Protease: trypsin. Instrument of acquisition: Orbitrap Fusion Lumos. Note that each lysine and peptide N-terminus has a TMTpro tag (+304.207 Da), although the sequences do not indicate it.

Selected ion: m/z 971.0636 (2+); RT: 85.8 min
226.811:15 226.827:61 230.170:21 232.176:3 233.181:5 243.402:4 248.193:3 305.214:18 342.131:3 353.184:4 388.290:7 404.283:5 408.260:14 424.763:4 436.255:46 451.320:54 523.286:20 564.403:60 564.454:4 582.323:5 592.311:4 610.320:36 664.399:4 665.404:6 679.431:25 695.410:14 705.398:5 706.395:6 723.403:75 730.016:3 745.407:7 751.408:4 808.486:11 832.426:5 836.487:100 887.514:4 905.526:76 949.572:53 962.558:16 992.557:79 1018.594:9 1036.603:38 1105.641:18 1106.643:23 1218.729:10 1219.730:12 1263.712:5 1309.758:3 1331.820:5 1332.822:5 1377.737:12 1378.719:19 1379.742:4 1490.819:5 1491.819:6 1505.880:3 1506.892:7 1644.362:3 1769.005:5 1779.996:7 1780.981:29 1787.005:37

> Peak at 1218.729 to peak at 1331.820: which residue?
The observed gap, 113.091, agrees with the residue mass of leucine or isoleucine (L/I), 113.084.

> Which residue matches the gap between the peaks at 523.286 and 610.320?
A residue mass of 87.032, that of serine (S), matches the observed gap of 87.034.

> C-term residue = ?
K (lysine).

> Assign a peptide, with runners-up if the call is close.
MSSLLISPEDLK (99%)

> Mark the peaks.
836.487 b5, 992.557 y6, 905.526 y5, 723.403 b4, 564.403 y2, 451.320 y1, 949.572 b6, 436.255 b1, 1036.603 b7, 610.320 b3, 679.431 y3, 1106.643 y7 13C, 523.286 b2, 1105.641 y7, 305.214 tag ion, 962.558 prec-NH3(2+), 695.410 a4, 408.260 a1, 1377.737 b10, 1219.730 y8 13C, 1218.729 y8, 1018.594 b7-H2O, 1491.819 b11 13C, 705.398 b4-H2O, 1332.822 y9 13C, 582.323 a3, 1490.819 b11, 1331.820 y9, 887.514 y5-H2O, 592.311 b3-H2O, 342.131 PED internal, 1505.880 y11

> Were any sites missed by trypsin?
Zero.

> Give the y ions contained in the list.
y1, y2, y3, y5, y6, y7, y8, y9 and y11.